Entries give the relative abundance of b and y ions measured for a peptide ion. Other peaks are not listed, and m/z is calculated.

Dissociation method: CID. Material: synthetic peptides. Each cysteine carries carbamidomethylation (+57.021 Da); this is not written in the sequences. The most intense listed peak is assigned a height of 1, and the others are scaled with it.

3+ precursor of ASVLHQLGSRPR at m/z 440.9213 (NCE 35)
(159.076,0.030) [b2] (175.119,0.008) [y1] (254.648,0.003) [b5(2+)] (258.145,0.063) [b3] (258.156,0.063) [y4(2+)]
(272.172,0.014) [y2] (286.667,0.026) [y5(2+)] (318.677,0.003) [b6(2+)] (343.209,0.076) [y6(2+)] (371.229,0.027) [b4]
(375.219,0.008) [b7(2+)] (407.238,0.256) [y7(2+)] (447.246,0.002) [b9(2+)] (475.768,1.000) [y8(2+)] (508.288,0.027) [b5]
(515.305,0.004) [y4] (525.296,0.010) [b10(2+)] (532.310,0.915) [y9(2+)] (572.326,0.010) [y5] (581.844,0.250) [y10(2+)]
(625.360,0.062) [y11(2+)] (636.346,0.009) [b6] (685.410,0.009) [y6] (749.430,0.004) [b7] (806.452,0.001) [b8]
(813.469,0.004) [y7] (893.484,0.001) [b9] (950.528,0.001) [y8]

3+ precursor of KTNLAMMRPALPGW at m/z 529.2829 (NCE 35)
(205.097,0.024) [y1] (229.142,0.001) [b4(2+)] (230.150,0.001) [b2] (262.119,0.015) [y2] (264.661,0.001) [b5(2+)]
(330.181,0.001) [b6(2+)] (344.193,0.001) [b3] (359.171,0.264) [y3] (395.701,0.001) [b7(2+)] (457.277,0.001) [b4]
(464.247,0.001) [y8(2+)] (472.255,0.006) [y4] (473.752,0.013) [b8(2+)] (543.293,0.001) [y5] (557.797,0.011) [b10(2+)]
(565.286,0.001) [y10(2+)] (614.339,1.000) [b11(2+)] (621.828,0.001) [y11(2+)] (640.345,0.007) [y6] (659.354,0.002) [b6]
(662.865,0.025) [b12(2+)] (678.849,0.001) [y12(2+)] (691.376,0.179) [b13(2+)] (729.373,0.003) [y13(2+)] (790.395,0.001) [b7]
(796.446,0.001) [y7] (927.487,0.001) [y8] (946.496,0.001) [b8] (1058.527,0.001) [y9]

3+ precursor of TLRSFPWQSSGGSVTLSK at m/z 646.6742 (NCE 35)
(215.139,0.018) [b2] (234.145,0.064) [y2] (274.176,0.002) [y5(2+)] (317.692,0.010) [y6(2+)] (347.229,0.037) [y3]
(371.240,0.017) [b3] (418.230,0.033) [y9(2+)] (444.740,0.175) [b7(2+)] (448.277,0.116) [y4] (458.272,0.028) [b4]
(461.746,0.069) [y10(2+)] (508.769,1.000) [b8(2+)] (525.775,0.104) [y11(2+)] (547.345,0.058) [y5] (552.285,0.205) [b9(2+)]
(595.801,0.395) [b10(2+)] (605.341,0.213) [b5] (618.815,0.052) [y12(2+)] (624.312,0.185) [b11(2+)] (652.823,0.007) [b12(2+)]
(667.341,0.204) [y13(2+)] (691.398,0.272) [y7] (696.339,0.074) [b13(2+)] (702.393,0.017) [b6] (740.875,0.030) [y14(2+)]
(745.873,0.124) [b14(2+)] (748.420,0.694) [y8] (784.391,0.025) [y15(2+)] (796.397,0.061) [b15(2+)] (835.452,0.332) [y9]
(852.939,0.250) [b16(2+)] (862.442,0.043) [y16(2+)] (888.473,0.168) [b7] (918.984,0.015) [y17(2+)] (922.484,0.662) [y10]
(1016.531,0.092) [b8] (1050.543,0.063) [y11] (1103.563,0.043) [b9] (1236.622,0.002) [y12]

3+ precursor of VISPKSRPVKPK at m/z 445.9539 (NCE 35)
(147.113,0.001) [y1] (213.160,0.131) [b2] (236.168,0.001) [y4(2+)] (244.166,0.019) [y2] (284.694,0.003) [y5(2+)]
(300.192,0.040) [b3] (372.261,0.002) [y3] (384.740,0.046) [b7(2+)] (397.245,0.008) [b4] (406.261,0.005) [y7(2+)]
(433.266,0.004) [b8(2+)] (470.309,0.021) [y8(2+)] (471.329,0.001) [y4] (518.835,0.170) [y9(2+)] (525.340,0.001) [b5]
(546.848,0.049) [b10(2+)] (562.351,1.000) [y10(2+)] (568.382,0.024) [y5] (595.374,0.027) [b11(2+)] (612.372,0.004) [b6]
(618.893,0.108) [y11(2+)] (724.483,0.001) [y6] (768.473,0.001) [b7] (811.515,0.002) [y7] (939.610,0.001) [y8]
(964.594,0.001) [b9]

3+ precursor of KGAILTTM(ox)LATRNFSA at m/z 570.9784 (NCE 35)
(177.087,0.048) [y2] (186.124,0.004) [b2] (242.168,0.010) [b5(2+)] (257.161,0.004) [b3] (324.155,0.051) [y3]
(343.216,0.013) [b7(2+)] (348.177,0.013) [y6(2+)] (370.245,0.033) [b4] (383.696,0.032) [y7(2+)] (416.733,0.029) [b8(2+)]
(438.198,0.045) [y4] (440.238,0.061) [y8(2+)] (473.276,0.190) [b9(2+)] (483.329,0.046) [b5] (508.794,0.267) [b10(2+)]
(559.318,0.580) [b11(2+)] (564.279,0.021) [y10(2+)] (584.377,0.042) [b6] (594.299,0.052) [y5] (637.368,0.209) [b12(2+)]
(671.345,0.028) [y12(2+)] (685.424,0.087) [b7] (694.390,0.497) [b13(2+)] (695.347,0.837) [y6] (763.406,0.044) [y14(2+)]
(766.384,0.096) [y7] (767.924,1.000) [b14(2+)] (791.917,0.108) [y15(2+)] (811.440,0.652) [b15(2+)] (832.460,0.062) [b8]
(879.468,0.041) [y8] (945.544,0.026) [b9] (1016.581,0.003) [b10] (1026.504,0.003) [y9] (1117.629,0.001) [b11]
(1127.551,0.002) [y10] (1273.730,0.001) [b12]

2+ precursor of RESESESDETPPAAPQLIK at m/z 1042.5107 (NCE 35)
(373.183,0.046) [b3] (373.281,0.046) [y3] (467.790,0.003) [y9(2+)] (501.340,0.015) [y4] (502.226,0.059) [b4]
(518.313,0.003) [y10(2+)] (525.205,0.002) [b9(2+)] (575.728,0.005) [b10(2+)] (589.258,0.021) [b5] (598.392,0.429) [y5]
(624.255,0.011) [b11(2+)] (640.348,0.001) [y12(2+)] (669.429,0.104) [y6] (672.781,0.015) [b12(2+)] (708.300,0.022) [b13(2+)]
(718.300,0.117) [b6] (740.466,0.025) [y7] (743.818,0.046) [b14(2+)] (748.386,0.011) [y14(2+)] (792.345,0.020) [b15(2+)]
(805.332,0.035) [b7] (837.519,0.089) [y8] (856.374,0.068) [b16(2+)] (856.423,0.068) [y16(2+)] (912.916,0.151) [b17(2+)]
(920.359,0.763) [b8] (934.572,0.811) [y9] (964.460,0.014) [y18(2+)] (969.458,0.106) [b18(2+)] (1035.620,0.049) [y10]
(1049.402,0.133) [b9] (1150.449,0.791) [b10] (1164.662,0.316) [y11] (1247.502,0.029) [b11] (1279.689,0.022) [y12]
(1344.555,0.011) [b12] (1366.721,0.094) [y13] (1415.592,0.249) [b13] (1486.629,1.000) [b14] (1495.764,0.005) [y14]
(1582.796,0.048) [y15] (1583.682,0.037) [b15] (1711.741,0.063) [b16] (1711.839,0.063) [y16] (1798.870,0.016) [y17]
(1824.825,0.070) [b17] (1927.913,0.007) [y18] (1937.909,0.041) [b18]